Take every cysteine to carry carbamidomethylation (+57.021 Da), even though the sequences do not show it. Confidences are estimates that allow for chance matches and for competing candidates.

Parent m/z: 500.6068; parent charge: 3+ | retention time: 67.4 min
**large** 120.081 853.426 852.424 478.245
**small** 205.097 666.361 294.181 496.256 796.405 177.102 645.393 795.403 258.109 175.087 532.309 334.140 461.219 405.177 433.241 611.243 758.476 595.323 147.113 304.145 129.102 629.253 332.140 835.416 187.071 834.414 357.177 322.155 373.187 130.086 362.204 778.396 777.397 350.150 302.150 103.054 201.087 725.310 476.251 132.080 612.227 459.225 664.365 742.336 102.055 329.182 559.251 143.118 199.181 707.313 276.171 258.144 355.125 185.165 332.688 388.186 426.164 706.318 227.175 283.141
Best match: EENANALILVASQK
Posterior probability: 0.90
Runners-up: none
PTMs: none; Molecular formula: C64H110N18O23; Share of listed intensity explained: 15%; Protein match: Probable sodium/metabolite cotransporter BASS4, chloroplastic (KIW84_062931, A0A9D4W844); Position in protein: 348-361; Observed mass: 1498.799 Da; Order taken from the database: E1-A6, S12-Q13
Fragment ions: 147.113: y1 +K, 362.204: y3 +SQ, 433.241: y4 +A, 532.309: y5 +V, 645.393: y6 +L, 758.476: y7 +I, 629.253: b6, 742.336: b7 +L, 129.102: y1-H2O, 130.086: y1-NH3, 258.144: y2-NH3, 355.125: b3-H2O, 426.164: b4-H2O, 611.243: b6-H2O, 612.227: b6-NH3, 725.310: b7-NH3, 102.055: a1

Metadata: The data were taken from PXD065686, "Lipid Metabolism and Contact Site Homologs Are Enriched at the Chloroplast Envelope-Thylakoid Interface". Derived from Lathyrus oleraceus. Recorded for this sample: material: chloroplast membrane fraction; extract: sucrose gradient membrane fraction, in-gel tryptic digest. Digestion was done with trypsin. Run on Orbitrap Eclipse.